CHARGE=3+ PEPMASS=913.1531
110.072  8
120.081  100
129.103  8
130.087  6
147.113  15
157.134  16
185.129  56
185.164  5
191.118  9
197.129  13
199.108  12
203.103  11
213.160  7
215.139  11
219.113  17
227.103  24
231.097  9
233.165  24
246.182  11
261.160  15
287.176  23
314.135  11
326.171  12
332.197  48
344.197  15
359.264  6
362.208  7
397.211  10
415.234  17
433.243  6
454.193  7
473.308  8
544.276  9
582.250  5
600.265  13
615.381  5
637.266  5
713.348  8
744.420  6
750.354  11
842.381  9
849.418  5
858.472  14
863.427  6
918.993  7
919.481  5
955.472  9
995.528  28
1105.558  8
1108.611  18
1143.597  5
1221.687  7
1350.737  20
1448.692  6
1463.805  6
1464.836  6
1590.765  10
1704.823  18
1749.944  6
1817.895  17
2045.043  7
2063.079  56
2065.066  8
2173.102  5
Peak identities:
  110.072 H immonium
  120.081 F immonium
  129.103 y1-18
  130.087 y1-17
  147.113 y1
  157.134 a2
  185.129 b2
  185.164 internal LV-28
  191.118 internal AF-28
  197.129 internal LT-18
  199.108 internal EP-28
  203.103 internal TE-28
  213.160 internal LV
  215.139 internal LT
  219.113 internal AF
  227.103 internal EP
  231.097 internal TE
  233.165 internal FL-28
  246.182 y2
  261.160 internal FL
  314.135 internal PES
  332.197 b3
  344.197 internal FLT-18
  359.264 y3
  362.208 internal FLT
  433.243 internal AFLT
  473.308 y4
  600.265 internal PESGTQ
  615.381 y6
  744.420 y7
  858.472 y8
  918.993 y17(2+)
  995.528 y9
  1108.611 y10
  1221.687 y11
  1350.737 y12
  1463.805 y13
  1749.944 y16
  2045.043 y19-18
  2063.079 y19
Best match: IAFLTEPESGTQIELLHNEAANLVK - fairly high, 95%
Precursor error: +1.5 ppm
Matched intensity: 75%
Protein: Glyoxalase family protein (FUT82_05250, A0A0B7GVR9)
Protein positions: 40-64
Precursor neutral mass: 2736.437 Da
Stretches of unproven order: I1-A2, L4-E6, P7-E8, G10-Q12

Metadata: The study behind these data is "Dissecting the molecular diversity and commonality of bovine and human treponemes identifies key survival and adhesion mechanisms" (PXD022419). The sample: material: cell pellet. The peptides come from proteins digested with trypsin. Acquisition instrument: Q Exactive.